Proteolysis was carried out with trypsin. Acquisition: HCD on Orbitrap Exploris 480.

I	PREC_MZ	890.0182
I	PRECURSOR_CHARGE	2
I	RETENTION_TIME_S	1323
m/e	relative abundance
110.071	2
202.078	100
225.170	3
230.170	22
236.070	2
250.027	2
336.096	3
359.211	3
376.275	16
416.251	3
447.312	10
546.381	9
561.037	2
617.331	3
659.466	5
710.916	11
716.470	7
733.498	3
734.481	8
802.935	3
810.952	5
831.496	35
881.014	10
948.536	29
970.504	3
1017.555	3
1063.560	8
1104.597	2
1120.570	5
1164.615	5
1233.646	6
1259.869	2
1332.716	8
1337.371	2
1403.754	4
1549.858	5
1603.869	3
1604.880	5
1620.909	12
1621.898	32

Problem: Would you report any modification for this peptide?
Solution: Yes, this peptide carries a TMT 6/10/11-plex tag on the N-terminus, a TMT 6/10/11-plex tag on K2, deamidation on N3, carbamidomethylation on C4 and a TMT 6/10/11-plex tag on K9.

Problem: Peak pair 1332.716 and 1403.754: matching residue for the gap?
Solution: Observed 71.038, residue mass 71.037, matched to alanine (A).

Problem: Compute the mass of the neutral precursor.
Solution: 1778.022 Da, from (m/z − 1.00728) × 2.

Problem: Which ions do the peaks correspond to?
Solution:
  230.170 intact tag
  359.211 b1+
  376.275 y1+
  447.312 y2+
  546.381 y3+
  617.331 b6++
  659.466 y4+
  710.916 y8++
  716.470 b2+
  831.496 b3+
  881.014 prec-H2O++
  948.536 y6+
  1063.560 y7+
  1120.570 b5+
  1233.646 b6+
  1332.716 b7+
  1403.754 b8+

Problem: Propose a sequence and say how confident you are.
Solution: [TMT6plex]-EK[TMT6plex]N[Deamidated]C[Carbamidomethyl]EIVAK[TMT6plex], 0.99

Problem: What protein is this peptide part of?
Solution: Small ribosomal subunit protein bS6 (rpsF, A0A1Z3W1I8, Chryseobacterium indologenes), residues 32 to 40 (shared; other genes: 1).